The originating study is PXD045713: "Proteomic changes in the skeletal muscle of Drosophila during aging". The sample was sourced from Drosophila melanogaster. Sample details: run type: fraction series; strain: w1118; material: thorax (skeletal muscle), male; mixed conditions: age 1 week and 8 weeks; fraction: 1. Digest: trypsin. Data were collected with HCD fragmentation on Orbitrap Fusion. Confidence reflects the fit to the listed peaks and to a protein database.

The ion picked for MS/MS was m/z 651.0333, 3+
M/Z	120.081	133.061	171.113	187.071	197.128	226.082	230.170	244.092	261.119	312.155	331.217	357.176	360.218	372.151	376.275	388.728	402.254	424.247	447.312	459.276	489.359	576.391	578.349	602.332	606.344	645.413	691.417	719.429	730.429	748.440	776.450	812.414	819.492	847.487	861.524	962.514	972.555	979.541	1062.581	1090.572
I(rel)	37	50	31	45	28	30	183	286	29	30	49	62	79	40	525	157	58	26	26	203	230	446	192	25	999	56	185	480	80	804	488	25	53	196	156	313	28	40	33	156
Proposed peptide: (tmt)-TAGFIGADQLGDSLK(tmt) (prob. 99%)
Molecular formula: C81[13C]8H145N19[15N]2O27 | Matched intensity: 91% | Backbone bonds with an ion: 14 of 14
Peak labels:
| m/z | ion |
|---|---|
| 120.08 | Imm-F |
| 171.11 | int IG |
| 187.07 | int AD |
| 230.17 | intact tag |
| 244.09 | int DQ |
| 331.22 | b1+ |
| 357.18 | int DQL |
| 372.15 | int GADQ |
| 376.28 | y1+ |
| 402.25 | b2+ |
| 459.28 | b3+ |
| 489.36 | y2+ |
| 576.39 | y3+ |
| 578.35 | a4+ |
| 606.34 | b4+ |
| 691.42 | y4+ |
| 719.43 | b5+ |
| 730.43 | y5-H2O+ |
| 748.44 | y5+ |
| 776.45 | b6+ |
| 819.49 | a7+ |
| 847.49 | b7+ |
| 861.52 | y6+ |
| 962.51 | b8+ |
| 972.56 | y7-NH3+ |
| 1062.58 | a9+ |
| 1090.57 | b9+ |